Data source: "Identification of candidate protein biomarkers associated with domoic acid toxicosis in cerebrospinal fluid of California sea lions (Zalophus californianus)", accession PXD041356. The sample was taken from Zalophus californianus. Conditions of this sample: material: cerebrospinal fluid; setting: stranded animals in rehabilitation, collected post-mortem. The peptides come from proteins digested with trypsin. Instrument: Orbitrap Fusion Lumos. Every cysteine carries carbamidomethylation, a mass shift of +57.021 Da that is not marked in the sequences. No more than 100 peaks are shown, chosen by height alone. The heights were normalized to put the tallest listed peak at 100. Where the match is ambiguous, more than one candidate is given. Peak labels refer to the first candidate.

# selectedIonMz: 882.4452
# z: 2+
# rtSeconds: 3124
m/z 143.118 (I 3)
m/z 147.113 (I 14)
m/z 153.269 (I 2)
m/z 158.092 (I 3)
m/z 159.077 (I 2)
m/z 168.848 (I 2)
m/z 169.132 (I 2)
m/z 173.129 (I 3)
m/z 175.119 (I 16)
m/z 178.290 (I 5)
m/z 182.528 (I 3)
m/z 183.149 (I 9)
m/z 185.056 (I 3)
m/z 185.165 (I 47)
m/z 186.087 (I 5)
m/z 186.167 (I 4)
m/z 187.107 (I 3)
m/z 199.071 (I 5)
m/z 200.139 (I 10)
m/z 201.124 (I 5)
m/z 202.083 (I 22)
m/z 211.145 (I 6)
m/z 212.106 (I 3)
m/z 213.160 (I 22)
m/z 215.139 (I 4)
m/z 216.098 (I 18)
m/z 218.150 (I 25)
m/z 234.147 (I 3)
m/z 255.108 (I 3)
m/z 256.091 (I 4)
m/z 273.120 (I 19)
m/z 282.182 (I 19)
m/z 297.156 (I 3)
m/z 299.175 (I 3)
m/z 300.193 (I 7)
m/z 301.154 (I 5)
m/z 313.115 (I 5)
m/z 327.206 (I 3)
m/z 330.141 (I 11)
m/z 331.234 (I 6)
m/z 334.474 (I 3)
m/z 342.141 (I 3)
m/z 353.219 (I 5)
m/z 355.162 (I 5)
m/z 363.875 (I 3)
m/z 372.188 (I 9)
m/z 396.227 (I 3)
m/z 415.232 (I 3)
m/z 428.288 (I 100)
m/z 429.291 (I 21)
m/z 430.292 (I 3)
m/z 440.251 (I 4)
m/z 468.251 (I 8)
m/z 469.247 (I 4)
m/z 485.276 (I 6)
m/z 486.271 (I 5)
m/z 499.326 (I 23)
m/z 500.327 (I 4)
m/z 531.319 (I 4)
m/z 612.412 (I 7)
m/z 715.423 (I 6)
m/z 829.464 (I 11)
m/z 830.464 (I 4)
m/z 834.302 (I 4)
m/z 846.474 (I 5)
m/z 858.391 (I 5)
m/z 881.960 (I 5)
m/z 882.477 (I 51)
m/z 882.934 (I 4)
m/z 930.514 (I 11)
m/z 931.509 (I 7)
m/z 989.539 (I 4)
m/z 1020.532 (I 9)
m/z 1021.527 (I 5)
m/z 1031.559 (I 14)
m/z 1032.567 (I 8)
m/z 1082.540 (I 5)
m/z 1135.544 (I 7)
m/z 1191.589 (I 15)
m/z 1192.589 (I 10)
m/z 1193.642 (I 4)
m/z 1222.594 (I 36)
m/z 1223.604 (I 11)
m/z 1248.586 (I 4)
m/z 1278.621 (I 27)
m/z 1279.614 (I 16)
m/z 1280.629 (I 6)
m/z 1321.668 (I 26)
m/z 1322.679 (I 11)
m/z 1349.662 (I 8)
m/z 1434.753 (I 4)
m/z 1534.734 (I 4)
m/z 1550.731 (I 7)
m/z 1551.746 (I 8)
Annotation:
- 158.092: y1-NH3
- 175.119: y1
- 199.071: b2-NH3
- 216.098: b2
- 313.115: b3-NH3
- 330.141: b3
- 415.232: y8-NH3++
- 846.474: y8
- 1020.532: y10
- 1021.527: y10 13C
- 1135.544: y11
- 1222.594: y12
- 1223.604: y12 13C
- 1321.668: y13
- 1322.679: y13 13C
- 1434.753: y14
Interpretation: SQNIVSDSSSLSAEAIR (99%)
Modified residues: none
Calculated mass: 1762.8697 Da
Error: +3.5 ppm
Share of listed intensity explained: 19%
Backbone bonds with an ion: 8 of 16
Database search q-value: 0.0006
From protein: Spectrin beta chain (SPTBN1, A0A6J2FE33)
Residues: 1548-1564
Organism: Zalophus californianus
Stretches of unproven order: S1-Q2, S10-I16